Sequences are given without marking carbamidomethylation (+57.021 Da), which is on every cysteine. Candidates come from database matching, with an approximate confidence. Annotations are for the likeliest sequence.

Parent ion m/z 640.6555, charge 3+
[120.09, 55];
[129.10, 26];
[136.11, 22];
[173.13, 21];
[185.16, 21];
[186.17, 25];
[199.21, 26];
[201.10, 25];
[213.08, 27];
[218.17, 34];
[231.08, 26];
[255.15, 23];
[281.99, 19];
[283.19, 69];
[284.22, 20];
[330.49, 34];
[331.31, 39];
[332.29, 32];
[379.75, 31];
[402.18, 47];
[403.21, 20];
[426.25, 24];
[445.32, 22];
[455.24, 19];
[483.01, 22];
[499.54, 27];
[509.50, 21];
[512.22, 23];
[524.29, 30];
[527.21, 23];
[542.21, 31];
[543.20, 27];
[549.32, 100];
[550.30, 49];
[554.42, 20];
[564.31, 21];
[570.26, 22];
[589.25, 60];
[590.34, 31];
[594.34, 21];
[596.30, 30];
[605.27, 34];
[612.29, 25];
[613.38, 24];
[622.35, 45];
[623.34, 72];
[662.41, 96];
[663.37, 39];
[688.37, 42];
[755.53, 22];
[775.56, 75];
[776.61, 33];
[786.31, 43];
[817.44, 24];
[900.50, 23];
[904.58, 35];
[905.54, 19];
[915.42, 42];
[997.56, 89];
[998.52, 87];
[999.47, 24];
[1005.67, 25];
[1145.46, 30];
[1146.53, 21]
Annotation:
218.17	y2
331.31	y3
402.18	y4
549.32	y5
662.41	y6
775.56	y7
904.58	y8
1005.67	y9
786.31	b6
915.42	b7
1145.46	b9
129.10	y1-H2O
201.10	y2-NH3
426.25	b4-H3PO4
589.25	b5-H3PO4
688.37	b6-H3PO4
817.44	b7-H3PO4
564.31	b9-H2O++
524.29	b4 or b9-H3PO4++
120.09	immonium F
136.11	immonium Y
550.30	y5 isotope
590.34	b5-H3PO4 isotope
663.37	y6 isotope
776.61	y7 isotope
905.54	y8 isotope
1146.53	b9 isotope
Peptide: ARES[+79.9663]YVETELIFALAK, 0.90
Modified residues: phosphorylation on S4; Matched intensity: 49%; Bonds covered: 9 of 15; Neutral mass: 1918.945 Da; Order taken from the database: A1-V6, A15-K16

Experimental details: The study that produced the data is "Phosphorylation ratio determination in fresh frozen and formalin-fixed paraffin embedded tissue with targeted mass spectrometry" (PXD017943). The sample analysed here came from Homo sapiens. Sample conditions: material: fresh frozen brain tissue; clinical group: normal brain. Measured on Orbitrap Fusion Lumos. Low-resolution MS/MS; allow 0.5 m/z on fragment masses.